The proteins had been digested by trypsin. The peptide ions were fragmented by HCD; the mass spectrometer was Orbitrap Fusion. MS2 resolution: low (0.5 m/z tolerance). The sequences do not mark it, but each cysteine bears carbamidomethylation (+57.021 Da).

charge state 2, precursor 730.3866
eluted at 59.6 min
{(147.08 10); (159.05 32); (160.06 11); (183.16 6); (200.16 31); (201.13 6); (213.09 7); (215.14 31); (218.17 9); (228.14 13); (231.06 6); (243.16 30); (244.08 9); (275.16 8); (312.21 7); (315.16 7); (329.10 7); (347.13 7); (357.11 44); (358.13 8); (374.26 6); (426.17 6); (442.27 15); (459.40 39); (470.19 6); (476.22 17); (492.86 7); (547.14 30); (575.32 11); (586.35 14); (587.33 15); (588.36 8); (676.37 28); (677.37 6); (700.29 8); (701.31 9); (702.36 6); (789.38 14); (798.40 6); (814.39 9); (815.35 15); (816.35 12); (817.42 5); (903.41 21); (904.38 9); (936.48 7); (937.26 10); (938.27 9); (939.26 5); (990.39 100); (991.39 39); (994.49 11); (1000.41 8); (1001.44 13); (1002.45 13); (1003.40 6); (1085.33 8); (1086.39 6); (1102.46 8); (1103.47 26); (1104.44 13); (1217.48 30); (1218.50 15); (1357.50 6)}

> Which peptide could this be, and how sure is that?
LENISNLTVEEAK [confident]

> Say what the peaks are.
147.08,y1
200.16,y2-H2O
215.14,a2
218.17,y2
243.16,b2
347.13,y3
357.11,b3
358.13,b3 M+1
442.27,a4
470.19,b4
476.22,y4
575.32,y5
676.37,y6
677.37,y6 M+1
789.38,y7
903.41,y8
904.38,y8 M+1
990.39,y9
991.39,y9 M+1
1103.47,y10
1104.44,y10 M+1
1217.48,y11
1218.50,y11 M+1

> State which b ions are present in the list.
b2, b3 and b4.